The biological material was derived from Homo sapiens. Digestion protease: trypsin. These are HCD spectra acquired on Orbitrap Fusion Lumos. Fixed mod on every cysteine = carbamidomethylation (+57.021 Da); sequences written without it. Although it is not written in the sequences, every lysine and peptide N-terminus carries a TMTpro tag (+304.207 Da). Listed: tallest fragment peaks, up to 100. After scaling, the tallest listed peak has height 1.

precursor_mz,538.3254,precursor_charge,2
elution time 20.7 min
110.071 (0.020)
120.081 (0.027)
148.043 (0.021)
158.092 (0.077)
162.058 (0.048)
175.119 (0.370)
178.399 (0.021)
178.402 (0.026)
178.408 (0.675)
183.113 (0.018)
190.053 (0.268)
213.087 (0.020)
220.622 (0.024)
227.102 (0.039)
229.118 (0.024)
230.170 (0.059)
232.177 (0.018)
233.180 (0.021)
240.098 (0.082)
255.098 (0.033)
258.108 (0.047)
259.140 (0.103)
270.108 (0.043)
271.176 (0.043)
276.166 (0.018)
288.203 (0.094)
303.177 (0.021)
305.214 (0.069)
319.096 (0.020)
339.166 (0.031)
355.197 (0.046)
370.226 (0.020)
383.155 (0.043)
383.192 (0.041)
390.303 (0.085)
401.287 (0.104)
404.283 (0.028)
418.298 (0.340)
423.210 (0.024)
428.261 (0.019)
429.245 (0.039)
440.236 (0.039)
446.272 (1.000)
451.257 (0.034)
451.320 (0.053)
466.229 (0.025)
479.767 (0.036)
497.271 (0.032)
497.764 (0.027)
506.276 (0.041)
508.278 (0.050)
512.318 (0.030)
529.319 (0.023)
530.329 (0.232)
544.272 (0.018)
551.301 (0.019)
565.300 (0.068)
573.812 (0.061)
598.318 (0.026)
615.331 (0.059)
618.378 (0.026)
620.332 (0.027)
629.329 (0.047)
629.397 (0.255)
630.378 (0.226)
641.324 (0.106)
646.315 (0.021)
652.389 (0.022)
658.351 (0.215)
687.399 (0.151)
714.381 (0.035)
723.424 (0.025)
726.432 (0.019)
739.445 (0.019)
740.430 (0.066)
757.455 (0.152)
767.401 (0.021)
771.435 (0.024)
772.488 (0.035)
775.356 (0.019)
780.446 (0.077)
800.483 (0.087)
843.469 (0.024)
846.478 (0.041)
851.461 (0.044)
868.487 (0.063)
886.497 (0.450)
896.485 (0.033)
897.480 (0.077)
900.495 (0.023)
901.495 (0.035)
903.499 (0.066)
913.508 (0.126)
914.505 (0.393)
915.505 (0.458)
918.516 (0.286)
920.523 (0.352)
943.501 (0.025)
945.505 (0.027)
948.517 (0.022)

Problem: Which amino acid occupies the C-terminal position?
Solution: R (arginine).

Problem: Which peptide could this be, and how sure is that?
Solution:
1. LPDGLTR, high

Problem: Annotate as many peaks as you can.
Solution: {"y1": 175.119, "y2": 276.166, "y4": 446.272, "y6": 658.351, "b1": 418.298, "b3": 630.378, "b4": 687.399, "b5": 800.483, "y1-NH3": 158.092, "y2-NH3": 259.140, "y4-H2O": 428.261, "y4-NH3": 429.245, "y5-NH3": 544.272, "y6-NH3": 641.324, "a1": 390.303, "a5": 772.488, "precursor-H2O++": 529.319, "internal-PDG": 270.108, "internal-PDGL": 383.192, "intact tag": 305.214}

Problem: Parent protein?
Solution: DNA replication licensing factor MCM5 (MCM5, P33992), residues 365 to 371 (other genes whose proteins hold it: 1).

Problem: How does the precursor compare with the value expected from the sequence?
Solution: The theoretical m/z is 538.3252, which gives an error of +0.4 ppm.

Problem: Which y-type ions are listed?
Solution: y1, y2, y4 and y6.